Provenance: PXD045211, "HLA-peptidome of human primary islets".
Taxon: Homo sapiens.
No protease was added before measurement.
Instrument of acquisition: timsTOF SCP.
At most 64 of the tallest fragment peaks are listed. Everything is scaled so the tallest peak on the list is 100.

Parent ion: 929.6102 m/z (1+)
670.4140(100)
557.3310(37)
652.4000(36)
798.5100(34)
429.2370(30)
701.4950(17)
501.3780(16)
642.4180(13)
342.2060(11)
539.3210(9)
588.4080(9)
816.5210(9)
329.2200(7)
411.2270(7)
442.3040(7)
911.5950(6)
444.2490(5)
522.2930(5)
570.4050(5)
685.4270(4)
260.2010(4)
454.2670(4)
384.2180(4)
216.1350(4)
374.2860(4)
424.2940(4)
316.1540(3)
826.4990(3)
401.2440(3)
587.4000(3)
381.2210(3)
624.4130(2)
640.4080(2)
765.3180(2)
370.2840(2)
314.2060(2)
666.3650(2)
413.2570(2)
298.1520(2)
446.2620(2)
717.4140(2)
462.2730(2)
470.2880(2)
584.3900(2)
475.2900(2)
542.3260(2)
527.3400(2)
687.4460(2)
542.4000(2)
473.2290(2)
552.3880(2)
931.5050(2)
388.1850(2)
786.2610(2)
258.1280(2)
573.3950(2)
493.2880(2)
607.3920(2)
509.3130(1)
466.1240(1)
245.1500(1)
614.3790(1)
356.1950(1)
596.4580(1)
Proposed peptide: LDLSKIKL
Confidence: confident, 99%
Modifications: none; Molecular formula: C43H80N10O12; Monoisotopic mass: 928.5957 Da; Mass error: +7.8 ppm; Protein: Filamin-B (FLNB, O75369); Taxon: Homo sapiens; Observed mass: 928.603 Da
Peaks accounted for:
- internal SK, 216.1350
- y2, 260.2010
- a3, 314.2060
- internal DLS, 316.1540
- internal LSK, 329.2200
- b3, 342.2060
- internal KIK, 370.2840
- a4, 401.2440
- b4-H2O, 411.2270
- b4, 429.2370
- internal LSKI, 442.3040
- internal DLSK, 444.2490
- y4, 501.3780
- b5-H2O, 539.3210
- b5, 557.3310
- y5-H2O, 570.4050
- y5, 588.4080
- a6, 642.4180
- b6-H2O, 652.4000
- b6, 670.4140
- y6, 701.4950
- b7, 798.5100
- y7, 816.5210
- p-H2O, 911.5950